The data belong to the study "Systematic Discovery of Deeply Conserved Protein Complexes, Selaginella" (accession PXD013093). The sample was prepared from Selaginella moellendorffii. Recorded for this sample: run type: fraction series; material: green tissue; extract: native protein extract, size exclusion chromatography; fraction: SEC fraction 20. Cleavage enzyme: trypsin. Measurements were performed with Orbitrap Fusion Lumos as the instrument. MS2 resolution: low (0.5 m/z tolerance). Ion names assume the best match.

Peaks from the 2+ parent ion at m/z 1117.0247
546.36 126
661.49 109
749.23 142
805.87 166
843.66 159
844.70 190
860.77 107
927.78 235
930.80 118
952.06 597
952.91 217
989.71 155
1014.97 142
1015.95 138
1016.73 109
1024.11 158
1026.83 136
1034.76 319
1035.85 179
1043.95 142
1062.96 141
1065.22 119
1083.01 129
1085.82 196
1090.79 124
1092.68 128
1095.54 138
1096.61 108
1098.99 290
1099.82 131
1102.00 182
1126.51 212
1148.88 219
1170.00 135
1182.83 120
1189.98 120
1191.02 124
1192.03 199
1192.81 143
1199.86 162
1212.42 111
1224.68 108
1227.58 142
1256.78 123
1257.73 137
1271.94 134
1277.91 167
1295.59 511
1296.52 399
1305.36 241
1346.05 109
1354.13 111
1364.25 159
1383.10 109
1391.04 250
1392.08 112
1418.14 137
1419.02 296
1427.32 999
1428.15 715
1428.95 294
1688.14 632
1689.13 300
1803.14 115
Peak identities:
m/z 661.49: y6+
m/z 843.66: b7+
m/z 844.70: y15++
m/z 1034.76: y9+
m/z 1035.85: y9+ isotope
m/z 1085.82: b9+
m/z 1148.88: y10+
m/z 1182.83: b10-NH3+
m/z 1199.86: b10+
m/z 1277.91: y11+
m/z 1391.04: y12+
m/z 1392.08: y12+ isotope
m/z 1688.14: y15+
m/z 1689.13: y15+ isotope
m/z 1803.14: y16+
Possible peptides:
1. WPFDPAELENPFEGENLTK (99%)
Modifications: none | Chemical formula: C103H145N23O33 | Explained intensity: 25% | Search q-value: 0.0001 | Residues the ladder does not order: W1-F3, P5-E7, P11-E13, G14-K19